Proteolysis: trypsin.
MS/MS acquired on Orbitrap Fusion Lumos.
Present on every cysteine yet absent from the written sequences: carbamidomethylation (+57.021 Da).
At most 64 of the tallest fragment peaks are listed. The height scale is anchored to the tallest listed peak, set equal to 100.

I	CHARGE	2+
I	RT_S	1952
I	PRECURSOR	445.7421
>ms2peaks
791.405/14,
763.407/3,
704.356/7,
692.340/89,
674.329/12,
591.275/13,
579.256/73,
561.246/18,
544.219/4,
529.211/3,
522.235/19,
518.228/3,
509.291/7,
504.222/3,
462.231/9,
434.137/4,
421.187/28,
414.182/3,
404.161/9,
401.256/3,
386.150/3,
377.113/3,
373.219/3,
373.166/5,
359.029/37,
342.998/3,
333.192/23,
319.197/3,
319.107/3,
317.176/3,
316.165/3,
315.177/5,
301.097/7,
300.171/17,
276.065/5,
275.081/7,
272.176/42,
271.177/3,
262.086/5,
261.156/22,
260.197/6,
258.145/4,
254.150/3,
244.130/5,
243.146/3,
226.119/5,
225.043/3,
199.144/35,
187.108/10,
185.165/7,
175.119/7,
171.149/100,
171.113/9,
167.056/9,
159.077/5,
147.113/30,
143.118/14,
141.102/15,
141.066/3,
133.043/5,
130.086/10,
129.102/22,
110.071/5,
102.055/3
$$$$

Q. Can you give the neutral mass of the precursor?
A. 889.470 Da, obtained as 2 × (m/z − 1.00728).

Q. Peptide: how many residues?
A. The peptide is 8 residues long.

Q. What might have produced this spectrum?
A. VVIGTCNK [99%]

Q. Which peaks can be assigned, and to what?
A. {"y1-H2O": 129.102, "y1-NH3": 130.086, "imm(C(cam))": 133.043, "internal GT-H2O": 141.066, "internal IG-CO": 143.118, "y1": 147.113, "internal GT": 159.077, "internal IG": 171.113, "a2": 171.149, "b2": 199.144, "y2-H2O": 243.146, "y2-NH3": 244.130, "y2": 261.156, "internal TC": 262.086, "internal CN": 275.081, "internal GTC-H2O": 301.097, "internal GTC": 319.107, "y3-NH3": 404.161, "y3": 421.187, "y4-H2O": 504.222, "y4": 522.235, "y5-H2O": 561.246, "y5": 579.256, "y6-H2O": 674.329, "y6": 692.340, "y7": 791.405}

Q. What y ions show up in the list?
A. y1, y2, y3, y4, y5, y6 and y7.

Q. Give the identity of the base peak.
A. The signal at m/z 171.149 is annotated a2: the first 2 residues (VV), charge 1+, minus CO.